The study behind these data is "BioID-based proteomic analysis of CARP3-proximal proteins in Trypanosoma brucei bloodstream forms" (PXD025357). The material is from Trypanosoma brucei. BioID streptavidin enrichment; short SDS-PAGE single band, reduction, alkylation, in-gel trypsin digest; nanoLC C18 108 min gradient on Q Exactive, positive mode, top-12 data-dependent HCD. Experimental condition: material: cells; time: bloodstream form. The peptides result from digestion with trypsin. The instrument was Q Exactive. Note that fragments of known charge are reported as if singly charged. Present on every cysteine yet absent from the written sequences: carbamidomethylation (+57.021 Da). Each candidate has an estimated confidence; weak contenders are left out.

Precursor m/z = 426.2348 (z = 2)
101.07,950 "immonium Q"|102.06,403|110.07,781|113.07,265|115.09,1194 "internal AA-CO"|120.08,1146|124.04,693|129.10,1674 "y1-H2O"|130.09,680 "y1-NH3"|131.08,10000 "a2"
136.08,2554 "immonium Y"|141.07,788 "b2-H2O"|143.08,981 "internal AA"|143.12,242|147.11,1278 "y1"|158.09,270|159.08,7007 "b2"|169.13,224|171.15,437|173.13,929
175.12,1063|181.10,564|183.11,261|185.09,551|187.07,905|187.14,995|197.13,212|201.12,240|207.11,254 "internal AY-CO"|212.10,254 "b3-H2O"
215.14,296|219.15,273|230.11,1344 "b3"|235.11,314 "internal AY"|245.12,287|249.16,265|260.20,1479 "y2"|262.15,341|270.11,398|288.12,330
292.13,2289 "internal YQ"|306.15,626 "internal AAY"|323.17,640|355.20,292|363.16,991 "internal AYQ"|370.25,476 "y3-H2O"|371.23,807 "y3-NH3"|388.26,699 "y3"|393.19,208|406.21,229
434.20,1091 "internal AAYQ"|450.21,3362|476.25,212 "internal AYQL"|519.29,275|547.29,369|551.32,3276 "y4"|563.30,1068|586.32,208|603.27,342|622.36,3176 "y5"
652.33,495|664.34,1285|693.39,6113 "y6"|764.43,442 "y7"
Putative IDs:
1) SAAAYQLK (prob. 0.99)
Mods: none; Calculated mass: 850.4549 Da; Matched intensity: 71%; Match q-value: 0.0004; Source protein: Translation initiation factor, putative (Tb05.26K5.1010, Q57ZT3); Location: 423-430; Organism: Trypanosoma brucei; Precursor neutral mass: 850.455 Da; Residues whose order the peaks leave open: none